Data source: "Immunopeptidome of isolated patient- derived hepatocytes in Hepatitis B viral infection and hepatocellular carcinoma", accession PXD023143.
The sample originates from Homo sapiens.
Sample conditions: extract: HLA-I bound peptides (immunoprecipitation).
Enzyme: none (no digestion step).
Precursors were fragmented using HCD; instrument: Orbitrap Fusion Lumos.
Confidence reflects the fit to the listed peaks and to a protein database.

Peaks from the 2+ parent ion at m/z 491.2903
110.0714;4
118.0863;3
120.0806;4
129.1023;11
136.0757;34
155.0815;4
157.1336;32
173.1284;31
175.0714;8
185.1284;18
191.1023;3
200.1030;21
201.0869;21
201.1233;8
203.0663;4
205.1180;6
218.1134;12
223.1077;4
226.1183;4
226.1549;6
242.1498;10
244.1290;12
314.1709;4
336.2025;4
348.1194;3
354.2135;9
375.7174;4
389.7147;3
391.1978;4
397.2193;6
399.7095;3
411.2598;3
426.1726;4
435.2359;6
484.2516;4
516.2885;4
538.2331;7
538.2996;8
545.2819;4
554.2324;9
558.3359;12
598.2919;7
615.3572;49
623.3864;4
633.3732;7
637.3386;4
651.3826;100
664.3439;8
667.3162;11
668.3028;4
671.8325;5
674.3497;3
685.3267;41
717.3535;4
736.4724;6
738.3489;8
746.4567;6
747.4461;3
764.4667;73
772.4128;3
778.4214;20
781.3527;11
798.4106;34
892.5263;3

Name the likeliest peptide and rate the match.
KPQPSILQA
Probability: 0.99

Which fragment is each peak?
200.10 y2-18 | 201.09 y2-17 | 218.11 y2 | 226.15 b2 | 314.17 y3-17 | 336.20 b3-18 | 354.21 b3 | 411.26 int. PSIL | 538.30 b5 | 623.39 a6 | 633.37 b6-18 | 651.38 b6 | 736.47 a7 | 746.46 b7-18 | 747.45 b7-17 | 764.47 b7 | 892.53 b8
Probably mixed in: ALISNSHQL [z=2] - 185.13 b2 | 397.22 y3 | 484.25 y4 | 598.29 y5 | 685.33 y6 | 798.41 y7